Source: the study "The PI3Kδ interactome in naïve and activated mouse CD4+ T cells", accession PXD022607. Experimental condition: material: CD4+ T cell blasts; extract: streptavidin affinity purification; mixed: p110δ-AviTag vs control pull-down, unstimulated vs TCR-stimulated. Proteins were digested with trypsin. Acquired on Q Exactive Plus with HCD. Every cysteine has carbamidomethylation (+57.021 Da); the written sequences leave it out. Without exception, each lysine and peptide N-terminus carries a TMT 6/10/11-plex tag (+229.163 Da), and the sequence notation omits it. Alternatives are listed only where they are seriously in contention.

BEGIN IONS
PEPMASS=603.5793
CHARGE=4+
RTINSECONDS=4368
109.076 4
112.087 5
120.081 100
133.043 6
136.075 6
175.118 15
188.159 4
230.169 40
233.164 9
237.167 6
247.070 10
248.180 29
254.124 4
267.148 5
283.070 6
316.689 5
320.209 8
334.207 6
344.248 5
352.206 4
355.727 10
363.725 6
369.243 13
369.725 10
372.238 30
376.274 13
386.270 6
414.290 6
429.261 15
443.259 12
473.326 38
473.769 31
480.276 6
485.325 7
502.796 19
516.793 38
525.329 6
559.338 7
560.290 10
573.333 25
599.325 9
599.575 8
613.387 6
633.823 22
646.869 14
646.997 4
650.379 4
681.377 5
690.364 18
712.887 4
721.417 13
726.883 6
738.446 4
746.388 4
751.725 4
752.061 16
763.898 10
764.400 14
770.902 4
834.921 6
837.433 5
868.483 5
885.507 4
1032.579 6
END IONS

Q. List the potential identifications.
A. RPPSAFFLFCSENRPK (0.99)

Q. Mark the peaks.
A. imm R-17 112.087; imm F 120.081; imm C(cam) 133.043; whole tag 230.169; y2(2+) 237.167; b4(2+) 334.207; y4-17(2+) 363.725; b5(2+) 369.725; y4(2+) 372.238; y1 376.274; b1 386.270; b6(2+) 443.259; y2 473.326; y6(2+) 480.276; b7(2+) 516.793; y7(2+) 560.290; b8(2+) 573.333; parent-17(4+) 599.325; parent-17(4+) M+1 599.575; y8(2+) 633.823; b9(2+) 646.869; b14(3+) 646.997; b4-17 650.379; y9(2+) 690.364; b5-17 721.417; b10(2+) 726.883; b5 738.446; y10(2+) 763.898; y10(2+) M+1 764.400; b12(2+) 834.921; y11(2+) 837.433; b6-17 868.483; b6 885.507; b7 1032.579

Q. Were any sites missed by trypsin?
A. No missed sites.

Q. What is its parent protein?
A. High mobility group protein B2 (Hmgb2, P30681), residues 97 to 112.

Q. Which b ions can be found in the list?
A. b1, b4, b5, b6, b7, b8, b9, b10, b12 and b14.

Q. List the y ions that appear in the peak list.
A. y1, y2, y4, y6, y7, y8, y9, y10 and y11.